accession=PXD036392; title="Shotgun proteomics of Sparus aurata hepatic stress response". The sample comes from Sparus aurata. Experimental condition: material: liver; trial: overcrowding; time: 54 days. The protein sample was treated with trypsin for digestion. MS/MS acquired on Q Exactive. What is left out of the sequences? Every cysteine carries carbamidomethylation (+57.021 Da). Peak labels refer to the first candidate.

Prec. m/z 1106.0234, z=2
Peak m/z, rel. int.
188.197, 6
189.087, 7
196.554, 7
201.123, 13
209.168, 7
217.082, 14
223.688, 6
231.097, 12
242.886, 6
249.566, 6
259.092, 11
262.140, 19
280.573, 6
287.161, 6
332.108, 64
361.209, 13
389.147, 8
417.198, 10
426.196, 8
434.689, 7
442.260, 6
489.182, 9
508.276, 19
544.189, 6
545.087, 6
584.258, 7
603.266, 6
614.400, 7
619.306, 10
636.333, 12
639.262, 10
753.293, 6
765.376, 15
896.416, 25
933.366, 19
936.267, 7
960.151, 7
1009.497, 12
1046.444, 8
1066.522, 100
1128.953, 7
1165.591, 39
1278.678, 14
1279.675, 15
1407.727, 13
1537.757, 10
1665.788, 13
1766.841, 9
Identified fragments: 1009.497 -> y(8), 1165.591 -> y(9) +R, 1278.678 -> y(10) +I, 1766.841 -> y(15), 231.097 -> b(2) +TE, 933.366 -> b(9), 1046.444 -> b(10) +I, 1279.675 -> y(10)+i
Ranked matches:
1. TEVDSENGTIRDEFAVLCR (90%)
Modified residues: only the fixed ones
Calculated mass: 2210.0274 Da
Error: +2.2 ppm
Matched intensity: 20%
Backbone bonds with an ion: 5 of 18
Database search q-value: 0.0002
From protein: Ryanodine receptor 1 (RYR1, A0A671X656)
Protein positions: 3419-3437
Protein's organism: Sparus aurata
Stretches of unproven order: T1-E2, V3-D4, S5-T9, D12-R19